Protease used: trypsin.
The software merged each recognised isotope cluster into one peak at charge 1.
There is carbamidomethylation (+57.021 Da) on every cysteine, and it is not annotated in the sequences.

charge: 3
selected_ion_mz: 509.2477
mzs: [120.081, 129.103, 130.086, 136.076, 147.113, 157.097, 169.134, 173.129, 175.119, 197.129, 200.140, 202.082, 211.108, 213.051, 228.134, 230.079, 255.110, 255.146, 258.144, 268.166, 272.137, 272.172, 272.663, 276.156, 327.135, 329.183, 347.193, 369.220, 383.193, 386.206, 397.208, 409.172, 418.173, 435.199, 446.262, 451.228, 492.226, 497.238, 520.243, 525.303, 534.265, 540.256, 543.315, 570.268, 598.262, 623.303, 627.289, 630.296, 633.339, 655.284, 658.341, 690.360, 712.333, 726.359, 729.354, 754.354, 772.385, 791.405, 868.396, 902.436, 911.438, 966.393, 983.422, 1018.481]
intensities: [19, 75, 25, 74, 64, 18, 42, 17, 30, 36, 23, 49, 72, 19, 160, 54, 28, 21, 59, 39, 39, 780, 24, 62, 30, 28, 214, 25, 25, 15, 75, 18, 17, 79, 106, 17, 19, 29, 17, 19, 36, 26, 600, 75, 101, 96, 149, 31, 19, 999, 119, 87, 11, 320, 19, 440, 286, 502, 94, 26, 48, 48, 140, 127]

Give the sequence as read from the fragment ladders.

Neutral mass 1524.721 Da (precursor m/z 509.2477, 3+).

y series | from C-terminus | start H2O + H+ (19.018):
y1 147.113: +128.095 = K
y2 276.156: +129.043 = E
y3 347.193: +71.037 = A
y4 446.262: +99.069 = V
y5 543.315: +97.053 = P
y6 658.341: +115.026 = D
y7 772.385: +114.044 = N
MH+ exceeds the last y ion by 753.34, corresponding to an open gap

b series, reading in from the N-terminus, initial value a proton (1.007):
b2 272.137: +271.130 = a gap that fits D + R (order open)
b3 435.199: +163.062 = Y
b4 598.262: +163.063 = Y
b5 655.284: +57.022 = G
b6 754.354: +99.070 = V
b7 868.396: +114.042 = N
b8 983.422: +115.026 = D

Sequence with mass gaps: [271.130]YYGVNDPVAEK.

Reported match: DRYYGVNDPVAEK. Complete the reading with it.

Gap 271.130 -> DR (271.128)
Whole peptide: calculated 1524.721 Da, measured 1524.721.

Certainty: high, 99%
Fragment annotation: y1-H2O (129.103), y1-NH3 (130.086), immonium Y (136.076), y1 (147.113), int. GV (157.097), int. PV-CO (169.134), int. PV (197.129), int. ND-CO (202.082), int. ND (230.079), b2-NH3 (255.110), y2-H2O (258.144), int. PVA (268.166), b2 (272.137), y2 (276.156), int. YY (327.135), y3-H2O (329.183), y3 (347.193), int. DPVA (383.193), int. PVAE (397.208), b3-NH3 (418.173), b3 (435.199), y4 (446.262), y5-H2O (525.303), int. RYYG (540.256), y5 (543.315), a4 (570.268), b4 (598.262), a5 (627.289), b5 (655.284), y6 (658.341), a6 (726.359), b6 (754.354), y7 (772.385), b7 (868.396), b8-NH3 (966.393), b8 (983.422)